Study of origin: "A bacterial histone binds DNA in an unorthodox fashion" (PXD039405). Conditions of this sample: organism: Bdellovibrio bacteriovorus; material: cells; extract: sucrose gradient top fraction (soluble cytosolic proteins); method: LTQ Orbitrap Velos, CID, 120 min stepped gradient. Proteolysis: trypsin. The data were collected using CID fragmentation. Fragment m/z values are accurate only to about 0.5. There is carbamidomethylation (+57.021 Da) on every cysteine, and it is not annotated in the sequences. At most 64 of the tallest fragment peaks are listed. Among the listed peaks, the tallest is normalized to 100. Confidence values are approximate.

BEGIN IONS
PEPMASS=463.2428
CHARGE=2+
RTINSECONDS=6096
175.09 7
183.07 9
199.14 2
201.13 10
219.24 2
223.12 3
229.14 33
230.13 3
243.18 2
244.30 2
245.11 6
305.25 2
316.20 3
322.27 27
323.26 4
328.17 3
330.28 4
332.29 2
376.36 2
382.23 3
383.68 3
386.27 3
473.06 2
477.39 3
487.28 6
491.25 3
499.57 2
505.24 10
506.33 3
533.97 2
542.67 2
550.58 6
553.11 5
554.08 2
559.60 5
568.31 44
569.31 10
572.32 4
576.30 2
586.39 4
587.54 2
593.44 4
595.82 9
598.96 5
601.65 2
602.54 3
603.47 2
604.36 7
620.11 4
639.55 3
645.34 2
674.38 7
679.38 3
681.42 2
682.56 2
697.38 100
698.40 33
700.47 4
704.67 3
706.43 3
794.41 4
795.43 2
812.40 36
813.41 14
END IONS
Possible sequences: {"IDEFVFR": "probable", "LDEFVFR": "unlikely"}
The sequence fits with Ile and with Leu.
Chemical formula: C44H64N10O12
Calculated monoisotopic mass: 924.4705 Da
Backbone bonds with an ion: 6 of 6
Precursor neutral mass: 924.471 Da
Order taken from the database: none
Matched peaks (first sequence): y1 175.09, y2 322.27, y4 568.31, y5 697.38, y6 812.40, b2 229.14, b4 505.24, b5 604.36, y5-H2O 679.38, y6-H2O 794.41, b4-H2O 487.28, b5-H2O 586.39, a2 201.13, b4 iso1 506.33, y4 iso1 569.31, y5 iso1 698.40, y6 iso1 813.41